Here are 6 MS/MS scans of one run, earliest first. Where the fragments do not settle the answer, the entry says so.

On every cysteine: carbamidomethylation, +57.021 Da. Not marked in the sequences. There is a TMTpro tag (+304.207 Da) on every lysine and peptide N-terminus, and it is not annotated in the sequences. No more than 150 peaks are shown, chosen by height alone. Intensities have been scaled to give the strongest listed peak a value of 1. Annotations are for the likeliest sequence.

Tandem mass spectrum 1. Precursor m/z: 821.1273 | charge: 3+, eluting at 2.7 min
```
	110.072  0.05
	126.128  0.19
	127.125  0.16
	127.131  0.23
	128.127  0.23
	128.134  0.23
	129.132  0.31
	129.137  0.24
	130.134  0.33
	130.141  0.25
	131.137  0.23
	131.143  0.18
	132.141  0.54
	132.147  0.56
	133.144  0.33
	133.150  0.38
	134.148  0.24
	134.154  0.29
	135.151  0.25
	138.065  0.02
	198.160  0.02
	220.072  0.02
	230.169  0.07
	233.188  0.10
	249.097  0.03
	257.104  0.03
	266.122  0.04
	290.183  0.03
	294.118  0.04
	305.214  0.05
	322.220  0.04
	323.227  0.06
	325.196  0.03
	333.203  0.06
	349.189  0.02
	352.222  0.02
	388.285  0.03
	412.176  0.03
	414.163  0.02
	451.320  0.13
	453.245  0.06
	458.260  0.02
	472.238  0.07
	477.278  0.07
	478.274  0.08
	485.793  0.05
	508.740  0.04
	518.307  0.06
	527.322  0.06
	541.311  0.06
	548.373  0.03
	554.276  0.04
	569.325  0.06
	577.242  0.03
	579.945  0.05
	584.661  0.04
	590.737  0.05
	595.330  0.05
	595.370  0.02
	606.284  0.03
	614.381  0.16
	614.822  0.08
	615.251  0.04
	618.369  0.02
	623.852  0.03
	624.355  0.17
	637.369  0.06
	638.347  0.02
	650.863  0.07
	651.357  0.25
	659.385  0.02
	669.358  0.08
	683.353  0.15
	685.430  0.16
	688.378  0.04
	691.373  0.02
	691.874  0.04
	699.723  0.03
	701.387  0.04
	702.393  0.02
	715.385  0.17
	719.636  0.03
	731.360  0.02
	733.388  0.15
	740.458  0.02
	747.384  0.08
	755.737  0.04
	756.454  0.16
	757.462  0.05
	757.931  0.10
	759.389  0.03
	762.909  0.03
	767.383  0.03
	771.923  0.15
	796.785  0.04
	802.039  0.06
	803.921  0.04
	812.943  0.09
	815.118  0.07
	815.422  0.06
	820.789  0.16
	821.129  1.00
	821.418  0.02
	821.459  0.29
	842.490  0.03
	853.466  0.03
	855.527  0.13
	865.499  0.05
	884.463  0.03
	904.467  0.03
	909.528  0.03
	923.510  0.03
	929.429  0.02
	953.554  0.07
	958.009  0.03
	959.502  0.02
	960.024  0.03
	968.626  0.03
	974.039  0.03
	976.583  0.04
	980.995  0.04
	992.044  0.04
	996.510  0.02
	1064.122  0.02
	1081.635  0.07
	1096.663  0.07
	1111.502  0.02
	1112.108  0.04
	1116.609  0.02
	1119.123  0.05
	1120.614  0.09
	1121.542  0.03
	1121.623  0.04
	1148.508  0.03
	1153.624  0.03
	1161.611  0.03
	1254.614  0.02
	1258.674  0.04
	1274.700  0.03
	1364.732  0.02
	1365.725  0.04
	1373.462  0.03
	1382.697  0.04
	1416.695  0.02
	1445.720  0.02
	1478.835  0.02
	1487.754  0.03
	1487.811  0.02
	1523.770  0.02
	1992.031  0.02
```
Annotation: none
Interpretation: unidentified

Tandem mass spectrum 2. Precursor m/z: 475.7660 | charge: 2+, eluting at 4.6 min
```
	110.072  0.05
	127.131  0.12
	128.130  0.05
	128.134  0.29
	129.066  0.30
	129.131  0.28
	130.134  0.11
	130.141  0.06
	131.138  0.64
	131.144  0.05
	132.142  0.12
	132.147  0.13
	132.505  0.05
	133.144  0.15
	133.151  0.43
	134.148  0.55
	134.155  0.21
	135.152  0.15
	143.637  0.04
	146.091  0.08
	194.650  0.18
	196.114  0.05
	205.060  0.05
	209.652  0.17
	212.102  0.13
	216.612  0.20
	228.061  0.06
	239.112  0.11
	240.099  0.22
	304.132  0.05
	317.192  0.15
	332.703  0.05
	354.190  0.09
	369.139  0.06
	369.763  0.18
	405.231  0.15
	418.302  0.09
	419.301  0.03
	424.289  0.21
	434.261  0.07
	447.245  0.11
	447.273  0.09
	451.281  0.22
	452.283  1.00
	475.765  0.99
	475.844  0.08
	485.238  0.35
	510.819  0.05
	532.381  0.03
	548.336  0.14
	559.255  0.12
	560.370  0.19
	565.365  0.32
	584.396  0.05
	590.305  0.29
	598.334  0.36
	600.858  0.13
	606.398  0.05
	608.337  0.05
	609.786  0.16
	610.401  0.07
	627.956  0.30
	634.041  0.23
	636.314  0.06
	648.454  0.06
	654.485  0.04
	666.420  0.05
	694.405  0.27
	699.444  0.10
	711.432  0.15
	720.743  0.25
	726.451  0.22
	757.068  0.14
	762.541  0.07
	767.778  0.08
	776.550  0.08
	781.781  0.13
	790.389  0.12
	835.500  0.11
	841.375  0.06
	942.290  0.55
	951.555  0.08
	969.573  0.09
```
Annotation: none
Interpretation: unidentified

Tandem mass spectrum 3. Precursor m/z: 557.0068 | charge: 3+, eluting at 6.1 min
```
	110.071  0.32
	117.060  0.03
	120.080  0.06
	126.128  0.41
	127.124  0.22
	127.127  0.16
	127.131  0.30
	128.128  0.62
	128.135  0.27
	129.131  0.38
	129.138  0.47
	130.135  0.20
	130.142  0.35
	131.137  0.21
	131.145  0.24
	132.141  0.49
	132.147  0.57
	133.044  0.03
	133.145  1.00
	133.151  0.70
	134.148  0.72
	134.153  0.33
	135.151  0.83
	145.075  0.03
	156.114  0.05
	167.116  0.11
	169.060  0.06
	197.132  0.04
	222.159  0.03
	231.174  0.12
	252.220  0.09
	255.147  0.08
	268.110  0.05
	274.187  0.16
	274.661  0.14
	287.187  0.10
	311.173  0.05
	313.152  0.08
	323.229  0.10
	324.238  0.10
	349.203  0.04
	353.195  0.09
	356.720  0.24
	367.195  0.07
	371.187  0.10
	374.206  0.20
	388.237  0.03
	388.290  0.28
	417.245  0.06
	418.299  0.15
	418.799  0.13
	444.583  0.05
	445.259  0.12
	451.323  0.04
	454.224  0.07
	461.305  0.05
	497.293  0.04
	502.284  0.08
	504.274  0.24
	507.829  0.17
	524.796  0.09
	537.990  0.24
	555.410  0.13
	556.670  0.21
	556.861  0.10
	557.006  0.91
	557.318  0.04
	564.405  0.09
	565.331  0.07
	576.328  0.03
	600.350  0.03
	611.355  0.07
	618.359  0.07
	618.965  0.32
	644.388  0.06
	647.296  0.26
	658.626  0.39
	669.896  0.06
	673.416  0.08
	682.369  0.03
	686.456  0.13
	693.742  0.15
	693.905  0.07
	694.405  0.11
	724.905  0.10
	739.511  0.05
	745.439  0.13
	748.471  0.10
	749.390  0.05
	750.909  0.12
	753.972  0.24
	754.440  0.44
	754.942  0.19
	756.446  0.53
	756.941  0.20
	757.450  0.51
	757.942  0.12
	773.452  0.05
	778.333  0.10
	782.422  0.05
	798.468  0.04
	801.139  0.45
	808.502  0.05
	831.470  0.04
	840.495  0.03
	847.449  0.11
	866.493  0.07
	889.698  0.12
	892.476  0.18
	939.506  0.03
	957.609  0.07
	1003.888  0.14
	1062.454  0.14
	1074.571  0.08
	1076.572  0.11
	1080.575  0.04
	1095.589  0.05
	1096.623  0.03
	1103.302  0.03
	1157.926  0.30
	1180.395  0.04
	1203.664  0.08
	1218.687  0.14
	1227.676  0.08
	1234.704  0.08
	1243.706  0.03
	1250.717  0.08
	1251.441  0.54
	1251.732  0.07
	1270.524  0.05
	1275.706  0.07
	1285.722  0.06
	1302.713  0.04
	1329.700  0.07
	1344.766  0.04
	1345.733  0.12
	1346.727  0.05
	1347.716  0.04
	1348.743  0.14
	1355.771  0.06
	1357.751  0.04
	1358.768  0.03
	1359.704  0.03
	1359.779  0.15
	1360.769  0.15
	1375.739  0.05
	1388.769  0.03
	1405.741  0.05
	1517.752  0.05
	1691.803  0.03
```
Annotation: none
Interpretation: no peptide assigned

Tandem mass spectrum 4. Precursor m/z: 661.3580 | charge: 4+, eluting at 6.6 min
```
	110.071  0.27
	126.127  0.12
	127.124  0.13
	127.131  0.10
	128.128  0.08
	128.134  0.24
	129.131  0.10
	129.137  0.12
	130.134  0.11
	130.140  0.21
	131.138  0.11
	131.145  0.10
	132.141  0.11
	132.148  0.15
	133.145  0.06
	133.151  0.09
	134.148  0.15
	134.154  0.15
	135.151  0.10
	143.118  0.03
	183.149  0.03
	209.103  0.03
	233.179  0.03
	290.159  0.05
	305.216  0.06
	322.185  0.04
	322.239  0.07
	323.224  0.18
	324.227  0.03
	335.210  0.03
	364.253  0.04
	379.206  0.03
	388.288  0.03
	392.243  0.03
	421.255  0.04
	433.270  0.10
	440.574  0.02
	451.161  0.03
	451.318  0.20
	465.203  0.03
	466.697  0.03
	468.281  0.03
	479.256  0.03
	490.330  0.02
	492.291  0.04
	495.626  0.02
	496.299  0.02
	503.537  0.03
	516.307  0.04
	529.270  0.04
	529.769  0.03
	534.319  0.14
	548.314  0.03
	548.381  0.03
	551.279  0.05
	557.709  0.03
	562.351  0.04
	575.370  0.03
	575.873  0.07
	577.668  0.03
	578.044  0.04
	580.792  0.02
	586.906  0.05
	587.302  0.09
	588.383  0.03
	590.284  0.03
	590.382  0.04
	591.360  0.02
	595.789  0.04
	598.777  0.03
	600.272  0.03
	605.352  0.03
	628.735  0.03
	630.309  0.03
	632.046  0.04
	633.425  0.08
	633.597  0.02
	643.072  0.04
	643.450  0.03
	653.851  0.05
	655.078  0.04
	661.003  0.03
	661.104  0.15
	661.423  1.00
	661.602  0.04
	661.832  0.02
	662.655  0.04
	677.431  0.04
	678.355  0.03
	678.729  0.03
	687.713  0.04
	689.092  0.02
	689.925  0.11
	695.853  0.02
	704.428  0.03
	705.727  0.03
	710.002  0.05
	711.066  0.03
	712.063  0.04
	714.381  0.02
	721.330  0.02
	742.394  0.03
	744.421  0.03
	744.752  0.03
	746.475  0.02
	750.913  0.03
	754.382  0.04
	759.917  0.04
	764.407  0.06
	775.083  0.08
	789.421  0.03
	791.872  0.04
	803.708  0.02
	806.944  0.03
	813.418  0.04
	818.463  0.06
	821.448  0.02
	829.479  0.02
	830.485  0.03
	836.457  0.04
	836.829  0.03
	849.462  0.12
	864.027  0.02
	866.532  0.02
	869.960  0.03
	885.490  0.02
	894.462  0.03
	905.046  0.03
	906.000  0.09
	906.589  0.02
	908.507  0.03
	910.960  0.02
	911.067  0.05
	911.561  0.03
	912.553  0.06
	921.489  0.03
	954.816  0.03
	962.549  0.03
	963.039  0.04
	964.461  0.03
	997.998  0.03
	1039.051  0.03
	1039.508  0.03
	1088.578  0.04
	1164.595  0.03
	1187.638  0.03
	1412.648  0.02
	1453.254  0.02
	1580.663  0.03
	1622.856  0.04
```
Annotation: none
Interpretation: unassigned

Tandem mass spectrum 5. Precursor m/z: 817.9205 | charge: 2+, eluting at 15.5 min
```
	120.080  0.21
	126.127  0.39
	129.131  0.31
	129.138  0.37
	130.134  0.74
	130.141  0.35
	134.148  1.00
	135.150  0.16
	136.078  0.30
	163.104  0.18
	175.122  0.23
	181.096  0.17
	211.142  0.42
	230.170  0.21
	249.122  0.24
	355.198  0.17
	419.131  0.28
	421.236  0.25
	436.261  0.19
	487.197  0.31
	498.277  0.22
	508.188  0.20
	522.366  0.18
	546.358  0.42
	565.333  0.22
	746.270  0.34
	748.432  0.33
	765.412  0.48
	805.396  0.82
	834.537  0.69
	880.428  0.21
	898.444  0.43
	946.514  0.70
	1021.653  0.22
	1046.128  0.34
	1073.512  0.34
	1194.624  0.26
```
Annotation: none
Interpretation: unknown

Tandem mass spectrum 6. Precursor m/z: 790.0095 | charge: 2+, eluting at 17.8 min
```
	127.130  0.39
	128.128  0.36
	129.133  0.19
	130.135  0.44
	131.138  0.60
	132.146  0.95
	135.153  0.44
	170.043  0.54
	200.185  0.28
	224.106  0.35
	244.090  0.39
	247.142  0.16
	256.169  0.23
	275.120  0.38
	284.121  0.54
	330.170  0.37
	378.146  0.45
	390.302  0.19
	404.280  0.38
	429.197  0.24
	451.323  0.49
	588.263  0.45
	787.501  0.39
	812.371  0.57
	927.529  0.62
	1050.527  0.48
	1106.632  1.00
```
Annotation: none
Interpretation: no peptide assigned

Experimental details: Sample source (organism): Homo sapiens. Sample details: run type: fraction series; material: spinal cord tissue; extract: high-pH reversed-phase peptide fraction; fraction: 28. Protease: trypsin. Instrument: Orbitrap Astral (fragmentation by HCD).